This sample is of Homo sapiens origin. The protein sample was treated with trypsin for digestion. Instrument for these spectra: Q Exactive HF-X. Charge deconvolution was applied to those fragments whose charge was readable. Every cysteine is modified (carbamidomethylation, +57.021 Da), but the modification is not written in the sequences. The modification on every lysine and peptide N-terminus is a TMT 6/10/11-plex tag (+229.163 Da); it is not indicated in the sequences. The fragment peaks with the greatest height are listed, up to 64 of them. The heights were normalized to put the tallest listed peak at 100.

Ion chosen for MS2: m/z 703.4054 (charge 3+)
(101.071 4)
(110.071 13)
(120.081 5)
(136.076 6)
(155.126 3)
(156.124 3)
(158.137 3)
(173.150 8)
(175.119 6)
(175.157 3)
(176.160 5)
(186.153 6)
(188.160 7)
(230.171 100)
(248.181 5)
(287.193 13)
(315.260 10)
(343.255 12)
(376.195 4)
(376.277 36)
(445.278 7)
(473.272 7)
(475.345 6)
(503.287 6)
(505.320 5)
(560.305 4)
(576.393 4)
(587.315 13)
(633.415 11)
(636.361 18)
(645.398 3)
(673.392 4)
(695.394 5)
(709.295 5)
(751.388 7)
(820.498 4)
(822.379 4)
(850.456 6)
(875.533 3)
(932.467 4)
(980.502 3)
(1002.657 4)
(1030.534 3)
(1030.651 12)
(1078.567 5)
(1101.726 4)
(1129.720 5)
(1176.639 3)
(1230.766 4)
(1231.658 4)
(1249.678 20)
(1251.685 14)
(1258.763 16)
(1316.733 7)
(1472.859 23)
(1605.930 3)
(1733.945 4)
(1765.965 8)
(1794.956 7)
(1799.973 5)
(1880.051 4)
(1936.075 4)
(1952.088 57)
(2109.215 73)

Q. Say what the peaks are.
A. whole tag = 230.171; a1 = 315.260; b1 = 343.255; y4++ = 376.195; y1 = 376.277; b2 = 503.287; y2 = 505.320; b3 = 560.305; y3 = 636.361; a4 = 645.398; b4 = 673.392; y4 = 751.388; y5 = 850.456; a5 = 1002.657; b5 = 1030.651; y7 = 1078.567; a6 = 1101.726; b6 = 1129.720; a7 = 1230.766; b7 = 1258.763; b9 = 1472.859; y10 = 1605.930; y11 = 1765.965

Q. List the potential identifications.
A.
* LCGLKVEVDMEK (99%)

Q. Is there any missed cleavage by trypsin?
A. Count: 1. Location: after K5.

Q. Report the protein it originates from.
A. SWI/SNF-related matrix-associated actin-dependent regulator of chromatin subfamily E member 1 (SMARCE1, Q969G3), residues 273 to 284.